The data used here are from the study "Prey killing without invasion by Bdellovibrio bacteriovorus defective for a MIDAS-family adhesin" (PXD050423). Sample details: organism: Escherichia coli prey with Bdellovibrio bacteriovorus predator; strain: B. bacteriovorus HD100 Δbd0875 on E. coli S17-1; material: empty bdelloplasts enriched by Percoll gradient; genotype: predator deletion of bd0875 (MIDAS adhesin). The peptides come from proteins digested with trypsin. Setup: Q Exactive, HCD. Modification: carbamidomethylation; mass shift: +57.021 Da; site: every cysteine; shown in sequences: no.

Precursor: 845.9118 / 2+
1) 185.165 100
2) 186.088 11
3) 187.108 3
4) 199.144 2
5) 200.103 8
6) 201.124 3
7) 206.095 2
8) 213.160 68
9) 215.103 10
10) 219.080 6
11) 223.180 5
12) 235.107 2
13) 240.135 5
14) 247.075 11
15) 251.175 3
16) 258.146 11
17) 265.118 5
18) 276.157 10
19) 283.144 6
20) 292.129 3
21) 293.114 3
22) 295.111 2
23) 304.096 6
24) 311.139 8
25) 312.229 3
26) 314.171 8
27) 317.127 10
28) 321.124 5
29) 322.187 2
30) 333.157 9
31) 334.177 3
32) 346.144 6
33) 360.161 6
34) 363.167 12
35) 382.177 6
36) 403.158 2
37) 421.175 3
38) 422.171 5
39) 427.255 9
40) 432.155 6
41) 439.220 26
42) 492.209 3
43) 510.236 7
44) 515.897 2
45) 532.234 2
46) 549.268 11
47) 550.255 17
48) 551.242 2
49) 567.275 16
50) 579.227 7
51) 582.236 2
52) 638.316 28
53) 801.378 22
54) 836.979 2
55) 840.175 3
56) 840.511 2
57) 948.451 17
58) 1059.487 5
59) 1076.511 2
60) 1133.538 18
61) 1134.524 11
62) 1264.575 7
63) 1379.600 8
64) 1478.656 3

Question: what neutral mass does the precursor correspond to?
1689.809 Da, obtained as 2 × (m/z − 1.00728).

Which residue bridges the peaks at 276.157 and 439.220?
The peaks are 163.063 apart, matching tyrosine (Y) with residue mass 163.063.

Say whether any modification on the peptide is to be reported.
No, none.

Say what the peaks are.
276.157,y2
439.220,y3
567.275,y4
638.316,y5
801.378,y6
948.451,y7
1076.511,y8
1133.538,y9
1264.575,y10
1379.600,y11
1478.656,y12
213.160,b2
312.229,b3
427.255,b4
258.146,y2-H2O
549.268,y4-H2O
550.255,y4-NH3
1059.487,y8-NH3
185.165,a2
186.088,GQ internal
187.108,VD-CO internal
199.144,VV internal
200.103,AQ internal
215.103,VD internal
219.080,DM-CO internal
235.107,YA internal
247.075,DM internal
265.118,YE-CO internal
283.144,FY-CO internal
292.129,QY internal
293.114,YE internal
304.096,DMG internal
311.139,FY internal
314.171,VVD internal
317.127,MGQ internal
333.157,GQF internal
346.144,VDM internal
363.167,YAQ internal
382.177,FYA internal
421.175,QYE internal
432.155,DMGQ internal
492.209,AQYE internal
510.236,QFYA internal

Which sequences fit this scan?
{"LVVDMGQFYAQYEK": "99%"}

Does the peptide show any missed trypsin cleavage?
There are none.

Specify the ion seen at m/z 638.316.
m/z 638.316, ion y5, the last 5 residues (AQYEK), charge 1+.